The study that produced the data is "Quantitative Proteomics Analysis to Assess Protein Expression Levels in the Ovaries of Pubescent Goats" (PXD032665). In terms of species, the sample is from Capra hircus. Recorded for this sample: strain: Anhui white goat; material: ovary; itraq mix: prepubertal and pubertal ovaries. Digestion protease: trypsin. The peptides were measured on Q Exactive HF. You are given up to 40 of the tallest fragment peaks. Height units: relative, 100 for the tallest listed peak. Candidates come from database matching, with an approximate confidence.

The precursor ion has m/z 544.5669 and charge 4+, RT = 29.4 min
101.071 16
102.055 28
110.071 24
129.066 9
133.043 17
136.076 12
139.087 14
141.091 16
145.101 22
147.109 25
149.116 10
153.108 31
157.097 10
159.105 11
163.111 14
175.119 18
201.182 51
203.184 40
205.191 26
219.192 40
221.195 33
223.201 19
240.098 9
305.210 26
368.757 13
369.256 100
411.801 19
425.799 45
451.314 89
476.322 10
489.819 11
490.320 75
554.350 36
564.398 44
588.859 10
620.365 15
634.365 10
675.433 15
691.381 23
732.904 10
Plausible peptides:
1) [iTRAQ8plex]-K[iTRAQ8plex]LEQC[Carbamidomethyl]NTELK[iTRAQ8plex]	very strong
Modified residues: an iTRAQ 8-plex tag on the N-terminus, an iTRAQ 8-plex tag on K1, carbamidomethylation on C5 and an iTRAQ 8-plex tag on K10
Chemical formula: C73[13C]21H163N24[15N]3O28S
Explained intensity: 51%
Order not shown by the fragments: T7-E8
Fragment annotation: Q immonium 101.071, E immonium 102.055, C(cam) immonium 133.043, intact tag 305.210, b1^2 369.256, b2^2 425.799, y1 451.314, b3^2 490.320, b4^2 554.350, y2 564.398, b5^2 634.365, y3-H2O 675.433, b6^2 691.381, b7-H2O^2 732.904